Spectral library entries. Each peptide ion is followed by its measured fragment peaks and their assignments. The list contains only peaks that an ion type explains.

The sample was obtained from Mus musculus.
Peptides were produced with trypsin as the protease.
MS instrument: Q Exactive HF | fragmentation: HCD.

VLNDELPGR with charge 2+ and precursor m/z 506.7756
175.119 80 y(1)
185.165 100 a(2)
213.159 23 b(2)
329.193 52 y(3)
442.277 44 y(4)
553.305 21 y(5)-H2O
571.319 36 y(5)
686.342 30 y(6)
800.385 70 y(7)
Match confidence: almost certain, 99%